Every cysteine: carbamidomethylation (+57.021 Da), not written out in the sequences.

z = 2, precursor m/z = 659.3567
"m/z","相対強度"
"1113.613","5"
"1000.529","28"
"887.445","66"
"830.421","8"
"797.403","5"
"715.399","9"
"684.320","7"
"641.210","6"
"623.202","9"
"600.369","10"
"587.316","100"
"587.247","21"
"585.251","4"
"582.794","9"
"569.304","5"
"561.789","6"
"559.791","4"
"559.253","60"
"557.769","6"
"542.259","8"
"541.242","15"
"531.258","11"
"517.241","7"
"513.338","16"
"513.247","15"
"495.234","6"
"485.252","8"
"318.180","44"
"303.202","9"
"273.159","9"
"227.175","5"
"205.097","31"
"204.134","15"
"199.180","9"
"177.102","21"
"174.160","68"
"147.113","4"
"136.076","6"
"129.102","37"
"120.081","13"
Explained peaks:
* 120.08 = Imm-F
* 129.10 = y1-H2O
* 147.11 = y1
* 177.10 = a2
* 204.13 = y2
* 205.10 = b2
* 303.20 = y3
* 318.18 = b3
* 513.34 = y5
* 600.37 = y6
* 715.40 = y7
* 830.42 = y8
* 887.45 = y9
* 1000.53 = y10
* 1113.61 = y11
Candidate peptides:
1) GFLLGDDSPIVGK [99%]
Elemental formula: C60H96N14O19
Calculated monoisotopic mass: 1316.6976 Da
Precursor mass error: +0.9 ppm
Cleavages seen: 10 of 12
Order taken from the database: G1-F2, P9-I10

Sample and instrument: Enzyme: trypsin. Recorded on Q Exactive HF.